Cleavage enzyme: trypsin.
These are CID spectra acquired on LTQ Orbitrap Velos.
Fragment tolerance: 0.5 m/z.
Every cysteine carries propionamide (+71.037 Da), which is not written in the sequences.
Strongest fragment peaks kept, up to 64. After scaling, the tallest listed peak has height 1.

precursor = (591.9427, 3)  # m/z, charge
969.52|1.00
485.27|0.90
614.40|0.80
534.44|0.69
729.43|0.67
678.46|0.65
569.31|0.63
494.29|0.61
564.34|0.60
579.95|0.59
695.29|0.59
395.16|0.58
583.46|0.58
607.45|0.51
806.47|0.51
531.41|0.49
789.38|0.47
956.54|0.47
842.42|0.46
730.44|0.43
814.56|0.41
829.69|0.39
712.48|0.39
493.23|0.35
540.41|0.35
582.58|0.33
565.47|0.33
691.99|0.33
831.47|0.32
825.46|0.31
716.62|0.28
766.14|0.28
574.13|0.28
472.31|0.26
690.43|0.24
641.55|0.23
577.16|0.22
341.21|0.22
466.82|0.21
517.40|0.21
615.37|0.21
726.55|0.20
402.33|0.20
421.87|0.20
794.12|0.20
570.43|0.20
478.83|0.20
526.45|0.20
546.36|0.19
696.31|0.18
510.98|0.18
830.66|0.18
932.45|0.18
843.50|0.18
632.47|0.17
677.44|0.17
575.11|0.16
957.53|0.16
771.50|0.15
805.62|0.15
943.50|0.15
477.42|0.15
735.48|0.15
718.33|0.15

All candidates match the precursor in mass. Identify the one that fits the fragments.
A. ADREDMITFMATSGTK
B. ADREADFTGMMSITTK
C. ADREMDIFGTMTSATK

A, ADREDMITFMATSGTK.

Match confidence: very strong
Peak assignments:
* 421.87 = y8++
* 466.82 = b8++
* 472.31 = y9++ or b4
* 493.23 = y5
* 540.41 = b9++
* 546.36 = y6-H2O
* 564.34 = y6
* 632.47 = b11-H2O++
* 641.55 = b11++
* 691.99 = b12++
* 695.29 = y7
* 696.31 = y7 isotope
* 716.62 = y13++
* 718.33 = b6
* 726.55 = b13-H2O++
* 735.48 = b13++
* 814.56 = b15++
* 831.47 = b7
* 842.42 = y8
* 843.50 = y8 isotope
* 932.45 = b8
* 943.50 = y9